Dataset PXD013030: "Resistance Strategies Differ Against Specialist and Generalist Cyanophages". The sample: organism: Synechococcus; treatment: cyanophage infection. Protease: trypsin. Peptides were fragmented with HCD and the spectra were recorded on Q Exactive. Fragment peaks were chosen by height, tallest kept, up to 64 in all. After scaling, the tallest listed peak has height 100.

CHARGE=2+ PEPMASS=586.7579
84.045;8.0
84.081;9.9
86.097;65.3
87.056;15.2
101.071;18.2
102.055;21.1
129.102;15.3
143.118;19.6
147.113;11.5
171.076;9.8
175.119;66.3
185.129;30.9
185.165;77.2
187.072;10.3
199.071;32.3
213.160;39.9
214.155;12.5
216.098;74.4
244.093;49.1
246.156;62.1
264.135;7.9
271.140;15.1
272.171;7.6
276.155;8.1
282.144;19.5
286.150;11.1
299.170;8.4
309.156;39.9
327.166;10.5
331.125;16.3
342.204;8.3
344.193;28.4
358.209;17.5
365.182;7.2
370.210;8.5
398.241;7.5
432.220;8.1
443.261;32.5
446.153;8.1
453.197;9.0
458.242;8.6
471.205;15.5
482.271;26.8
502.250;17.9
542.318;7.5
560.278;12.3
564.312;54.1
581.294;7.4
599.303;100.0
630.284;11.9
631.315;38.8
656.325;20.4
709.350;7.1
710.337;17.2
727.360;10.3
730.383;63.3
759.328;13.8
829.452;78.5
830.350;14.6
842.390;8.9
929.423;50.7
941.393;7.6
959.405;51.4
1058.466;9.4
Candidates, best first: {"[+57.0215]-GESDQPPEEK": "80%", "GE[+57.0215]SDQPPEEK": "5%"}
Peak annotations (best match): 84.045 E-18 immonium, 84.081 K-17 immonium, 87.056 a1, 101.071 Q immonium, 102.055 E immonium, 129.102 y1-18, 147.113 y1, 216.098 a2, 244.093 b2, 276.155 y2, 331.125 b3, 446.153 b4, 453.197 internal PPEE, 502.250 y4, 581.294 y5-18, 599.303 y5, 709.350 y6-18, 710.337 y6-17, 727.360 y6, 842.390 y7, 929.423 y8, 1058.466 y9